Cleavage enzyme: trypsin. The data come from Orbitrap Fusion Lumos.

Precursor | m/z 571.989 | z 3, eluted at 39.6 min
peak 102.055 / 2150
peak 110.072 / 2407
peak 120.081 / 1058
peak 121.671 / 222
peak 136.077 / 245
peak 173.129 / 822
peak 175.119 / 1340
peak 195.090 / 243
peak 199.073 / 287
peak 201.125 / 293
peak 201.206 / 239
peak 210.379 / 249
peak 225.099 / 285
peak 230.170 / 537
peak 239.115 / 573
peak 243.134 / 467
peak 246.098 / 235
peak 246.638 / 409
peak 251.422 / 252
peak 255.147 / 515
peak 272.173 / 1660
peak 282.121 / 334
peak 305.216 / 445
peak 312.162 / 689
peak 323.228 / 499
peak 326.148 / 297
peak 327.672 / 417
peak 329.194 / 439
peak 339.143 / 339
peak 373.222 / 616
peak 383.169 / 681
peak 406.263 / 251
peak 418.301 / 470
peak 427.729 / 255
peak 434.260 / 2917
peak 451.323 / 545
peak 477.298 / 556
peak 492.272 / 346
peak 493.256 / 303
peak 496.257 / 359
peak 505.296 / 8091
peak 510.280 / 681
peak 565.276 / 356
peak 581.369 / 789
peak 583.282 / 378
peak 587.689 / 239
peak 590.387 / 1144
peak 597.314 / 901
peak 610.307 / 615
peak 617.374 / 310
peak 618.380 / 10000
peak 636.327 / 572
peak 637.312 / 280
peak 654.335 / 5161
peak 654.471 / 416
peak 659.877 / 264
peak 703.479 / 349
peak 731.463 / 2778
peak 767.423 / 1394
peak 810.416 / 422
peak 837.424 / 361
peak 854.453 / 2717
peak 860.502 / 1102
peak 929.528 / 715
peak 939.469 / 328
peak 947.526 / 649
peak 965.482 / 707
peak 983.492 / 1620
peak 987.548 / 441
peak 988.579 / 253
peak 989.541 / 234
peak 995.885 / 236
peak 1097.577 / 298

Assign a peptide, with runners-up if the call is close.
[TMTpro]-EALLESLGSHTPR
Estimated confidence: confident
Competing matches: -

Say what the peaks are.
618.380  b(3)
505.296  b(2)
654.335  y(6)
434.260  b(1)
731.463  b(4)
854.453  y(8)
110.072  imm. H
102.055  imm. E
272.173  y(2)
983.492  y(9)
767.423  y(7)
175.119  y(1)
590.387  a(3)
860.502  b(5)
597.314  y(5)
173.129  internal SL-28
929.528  b(6)-18
965.482  y(9)-18
510.280  y(4)
383.169  internal GSHT
947.526  b(6)
373.222  y(3)
239.115  internal HT
636.327  y(6)-18
477.298  a(2)
255.147  y(2)-17
243.134  internal LE
305.216  whole tag
327.672  y(6)(2+)
246.638  y(4)-18(2+)
837.424  y(8)-17
492.272  y(4)-18
282.121  internal GSH
493.256  y(4)-17
326.148  internal SHT
201.125  internal SL
225.099  internal SH
637.312  y(6)-17
427.729  y(8)(2+)
406.263  a(1)

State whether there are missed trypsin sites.
Missed cleavages: none.

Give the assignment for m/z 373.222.
Ion: y(3). m/z: 373.222. Corresponds to the last 3 residues (TPR), charge 1+.

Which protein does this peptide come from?
Serine/threonine-protein kinase LMTK2 (Lmtk2, Q3TYD6), residues 976 to 988.